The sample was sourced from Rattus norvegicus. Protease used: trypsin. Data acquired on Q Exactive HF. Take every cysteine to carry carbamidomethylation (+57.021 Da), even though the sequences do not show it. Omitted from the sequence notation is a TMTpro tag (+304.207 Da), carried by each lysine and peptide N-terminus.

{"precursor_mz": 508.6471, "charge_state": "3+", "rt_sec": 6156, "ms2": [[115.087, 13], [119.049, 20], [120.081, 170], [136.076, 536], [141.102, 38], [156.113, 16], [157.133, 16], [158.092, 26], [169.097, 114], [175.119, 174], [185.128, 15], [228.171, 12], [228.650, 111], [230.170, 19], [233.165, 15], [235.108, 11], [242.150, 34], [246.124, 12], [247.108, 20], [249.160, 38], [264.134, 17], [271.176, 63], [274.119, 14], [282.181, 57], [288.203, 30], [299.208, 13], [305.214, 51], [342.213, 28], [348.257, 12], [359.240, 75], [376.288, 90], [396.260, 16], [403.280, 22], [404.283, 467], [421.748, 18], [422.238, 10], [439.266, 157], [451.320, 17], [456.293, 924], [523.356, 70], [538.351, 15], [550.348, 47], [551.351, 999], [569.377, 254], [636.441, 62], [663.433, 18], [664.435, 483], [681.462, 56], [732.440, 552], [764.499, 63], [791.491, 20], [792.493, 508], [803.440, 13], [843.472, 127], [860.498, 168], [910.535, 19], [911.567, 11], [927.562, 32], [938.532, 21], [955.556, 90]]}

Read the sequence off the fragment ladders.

With m/z 508.6471 and charge 3+, the precursor has a neutral mass of 1522.919 Da.

y series (read from the C-terminus; start 19.018, water plus a proton):
y1 175.119: +156.101 = R
y2 288.203: +113.084 = L/I
y3 359.240: +71.037 = A
y4 456.293: +97.053 = P
y5 569.377: +113.084 = L/I
y6 732.440: +163.063 = Y
y7 860.498: +128.058 = Q
Remainder from the last y ion to MH+: 663.43 = a gap (residues unknown)

The b series goes from the N-terminus, and its starting value is a proton (1.007):
b1 404.283: +403.276 = V with the terminal +304.21
b2 551.351: +147.068 = F
b3 664.435: +113.084 = L/I
b4 792.493: +128.058 = Q
b5 955.556: +163.063 = Y

This spectrum was matched to VFLQYLPAIR, which has a computed mass of 1522.920 Da. The mass differences alone cannot distinguish L from I.

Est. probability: 99%
Peaks accounted for: y1 +R 175.119; y2 +I 288.203; y3 +A 359.240; y4 +P 456.293; y4++ 228.650; y5 +L 569.377; y6 +Y 732.440; y7 +Q 860.498; b1 +V 404.283; b2 +F 551.351; b3 +L 664.435; b4 +Q 792.493; b5 +Y 955.556; y1-NH3 158.092; y2-NH3 271.176; y3-NH3 342.213; y4-NH3 439.266; y7-NH3 843.472; y7-NH3++ 422.238; b5-NH3 938.532; a1 376.288; a2 523.356; a3 636.441; a4 764.499; a5 927.562; internal PA-CO 141.102; internal AI-CO 157.133; internal PA 169.097; internal AI 185.128; internal LQ 242.150; internal LPA 282.181; F immonium 120.081; Y immonium 136.076; whole tag 305.214